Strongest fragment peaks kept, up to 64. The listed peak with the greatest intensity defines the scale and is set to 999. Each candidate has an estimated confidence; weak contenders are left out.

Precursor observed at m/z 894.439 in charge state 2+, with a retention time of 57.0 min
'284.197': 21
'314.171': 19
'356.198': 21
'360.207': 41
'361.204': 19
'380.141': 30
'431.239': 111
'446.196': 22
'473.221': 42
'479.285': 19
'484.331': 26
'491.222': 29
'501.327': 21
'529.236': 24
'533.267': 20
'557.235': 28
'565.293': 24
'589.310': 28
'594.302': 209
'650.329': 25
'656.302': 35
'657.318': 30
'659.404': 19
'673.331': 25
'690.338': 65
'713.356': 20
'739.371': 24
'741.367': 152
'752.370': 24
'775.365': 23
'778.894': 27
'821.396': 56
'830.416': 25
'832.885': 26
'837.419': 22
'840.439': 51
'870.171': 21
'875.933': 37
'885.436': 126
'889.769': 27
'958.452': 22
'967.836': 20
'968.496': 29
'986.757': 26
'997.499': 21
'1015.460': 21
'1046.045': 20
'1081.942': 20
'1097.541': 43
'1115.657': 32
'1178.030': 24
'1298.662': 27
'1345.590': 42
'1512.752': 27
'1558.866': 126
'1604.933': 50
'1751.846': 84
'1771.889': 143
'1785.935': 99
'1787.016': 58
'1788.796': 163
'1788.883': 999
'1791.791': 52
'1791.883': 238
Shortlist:
* QFSQTVEQVFYAANR - 99%
PTMs: none | Chemical formula: C80H118N22O25 | Theoretical neutral mass: 1786.8638 Da | Share of listed intensity explained: 24% | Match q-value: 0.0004 | Taxon: Bos taurus | Residues whose order the peaks leave open: T5-V6, A12-R15
Annotation:
ion	m/z
y4	431.239
y5	594.302
y6	741.367
y7	840.439
y8	968.496
y9	1097.541
y12 2+	713.356
y13	1512.752
y14 2+	830.416
b4	491.222
y14-H2O 2+	821.396
b4-H2O	473.221
b6-H2O	673.331
precursor-H2O 2+	885.436

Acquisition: Sample from Bos taurus. Conditions of this sample: material: feces; setting: rewilded free-ranging herd, forest and coastal foraging; extract: microbial cell protein, in-gel tryptic digest. Protease: trypsin. The mass spectrometer was timsTOF Pro.